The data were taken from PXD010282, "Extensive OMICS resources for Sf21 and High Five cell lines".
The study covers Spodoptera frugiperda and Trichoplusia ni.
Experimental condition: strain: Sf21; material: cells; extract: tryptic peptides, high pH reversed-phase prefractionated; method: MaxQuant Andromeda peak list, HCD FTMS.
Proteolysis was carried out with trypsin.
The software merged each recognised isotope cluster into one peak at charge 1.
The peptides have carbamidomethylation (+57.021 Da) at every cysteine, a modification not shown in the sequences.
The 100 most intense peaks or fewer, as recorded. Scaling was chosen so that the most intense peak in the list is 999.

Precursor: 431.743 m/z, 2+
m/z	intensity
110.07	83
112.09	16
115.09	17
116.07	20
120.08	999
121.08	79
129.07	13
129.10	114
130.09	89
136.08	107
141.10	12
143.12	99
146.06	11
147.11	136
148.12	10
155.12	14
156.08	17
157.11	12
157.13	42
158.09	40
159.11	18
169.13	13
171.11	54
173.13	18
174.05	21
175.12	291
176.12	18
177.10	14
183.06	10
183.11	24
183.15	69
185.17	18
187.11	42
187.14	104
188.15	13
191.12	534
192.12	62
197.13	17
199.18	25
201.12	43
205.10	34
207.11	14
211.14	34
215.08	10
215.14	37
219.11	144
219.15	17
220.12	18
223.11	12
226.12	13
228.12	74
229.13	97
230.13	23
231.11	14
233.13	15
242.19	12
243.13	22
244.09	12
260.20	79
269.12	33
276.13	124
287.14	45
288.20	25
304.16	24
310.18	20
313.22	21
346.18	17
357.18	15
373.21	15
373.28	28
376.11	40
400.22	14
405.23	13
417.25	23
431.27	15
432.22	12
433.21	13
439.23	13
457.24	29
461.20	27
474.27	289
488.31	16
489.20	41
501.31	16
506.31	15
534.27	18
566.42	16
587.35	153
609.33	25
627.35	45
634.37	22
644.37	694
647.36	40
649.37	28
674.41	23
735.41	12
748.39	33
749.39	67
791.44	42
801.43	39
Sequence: AFGLGLER
Certainty: high
Elemental formula: C39H63N11O11
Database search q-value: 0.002
Neutral mass: 861.471 Da
Peak labels:
112.09  imm. R-NH3
120.08  imm. F
121.08  imm. F isotope
143.12  internal GL-CO
157.11  y1-H2O+
158.09  y1-NH3+
171.11  internal GL
175.12  y1+
176.12  y1+ isotope
177.10  internal FG-CO
191.12  a2+
192.12  a2+ isotope
205.10  internal FG
215.14  internal LE-CO
219.11  b2+
220.12  b2+ isotope
229.13  y4-NH3++
243.13  internal LE
276.13  b3+
287.14  y2-NH3+
304.16  y2+
400.22  y3-NH3+
417.25  y3+
457.24  y4-NH3+
474.27  y4+
587.35  y5+
627.35  y6-NH3+
644.37  y6+
791.44  y7+